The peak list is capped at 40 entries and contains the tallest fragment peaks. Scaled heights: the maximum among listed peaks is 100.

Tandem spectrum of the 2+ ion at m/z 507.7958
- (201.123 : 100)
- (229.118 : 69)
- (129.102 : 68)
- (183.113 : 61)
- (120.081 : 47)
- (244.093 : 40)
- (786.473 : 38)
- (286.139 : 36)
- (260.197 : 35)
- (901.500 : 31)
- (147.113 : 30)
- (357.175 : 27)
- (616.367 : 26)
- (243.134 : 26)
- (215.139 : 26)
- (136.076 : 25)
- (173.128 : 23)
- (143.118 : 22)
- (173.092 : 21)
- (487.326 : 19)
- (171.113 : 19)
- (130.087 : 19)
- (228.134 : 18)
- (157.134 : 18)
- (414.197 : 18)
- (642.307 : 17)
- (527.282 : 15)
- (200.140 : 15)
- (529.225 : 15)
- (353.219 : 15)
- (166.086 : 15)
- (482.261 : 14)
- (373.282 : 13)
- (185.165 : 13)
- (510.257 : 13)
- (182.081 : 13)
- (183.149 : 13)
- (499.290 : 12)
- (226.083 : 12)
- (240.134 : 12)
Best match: LDGLENILK (0.75); or LDGIENILK (0.25)
Explained peaks (best match): 201.123 = a2 | 229.118 = b2 | 129.102 = y1-18 | 244.093 = internal-EN | 786.473 = y7 | 286.139 = b3 | 260.197 = y2 | 901.500 = y8 | 147.113 = y1 | 357.175 = internal-LEN | 616.367 = y5 | 243.134 = internal-LE | 215.139 = internal-LE-28 | 143.118 = internal-GL-28 | 487.326 = y4 | 171.113 = internal-GL | 130.087 = y1-17 | 228.134 = internal-NI | 414.197 = internal-GLEN | 642.307 = b6 | 200.140 = internal-NI-28 | 373.282 = y3 | 510.257 = b5-18 | 226.083 = internal-EN-18

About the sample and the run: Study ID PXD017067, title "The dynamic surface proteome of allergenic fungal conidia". Sample details: organism: Alternaria alternata; material: resting conidia. Protein digestion was performed with trypsin. Spectra were acquired on Q Exactive.